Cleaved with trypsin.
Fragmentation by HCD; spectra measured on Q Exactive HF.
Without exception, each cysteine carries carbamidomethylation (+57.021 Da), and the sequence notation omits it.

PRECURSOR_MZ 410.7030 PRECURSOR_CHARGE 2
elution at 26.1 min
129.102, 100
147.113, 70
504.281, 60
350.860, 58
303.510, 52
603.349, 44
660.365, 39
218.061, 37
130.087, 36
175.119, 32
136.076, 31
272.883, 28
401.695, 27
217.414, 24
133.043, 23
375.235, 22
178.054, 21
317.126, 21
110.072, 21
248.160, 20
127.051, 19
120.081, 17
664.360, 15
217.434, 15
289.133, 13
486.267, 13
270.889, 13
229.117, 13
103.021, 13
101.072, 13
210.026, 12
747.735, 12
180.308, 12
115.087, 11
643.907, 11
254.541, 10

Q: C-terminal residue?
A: Arginine (R).

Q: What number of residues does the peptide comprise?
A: The peptide has 7 residues.

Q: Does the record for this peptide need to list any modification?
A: No modifications to list.

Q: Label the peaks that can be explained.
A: 175.119 (y1), 375.235 (y3), 504.281 (y4), 603.349 (y5), 660.365 (y6), 218.061 (b2), 317.126 (b3), 486.267 (y4-H2O), 133.043 (a1), 289.133 (a3), 401.695 (precursor-H2O(2+))

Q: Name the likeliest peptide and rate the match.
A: CGVEVTR (99%)

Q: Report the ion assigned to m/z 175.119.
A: The annotation at m/z 175.119 is y1, which stands for the last residue (R), charge 1+.

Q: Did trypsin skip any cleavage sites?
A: No missed sites.

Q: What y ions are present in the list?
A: y1, y3, y4, y5 and y6.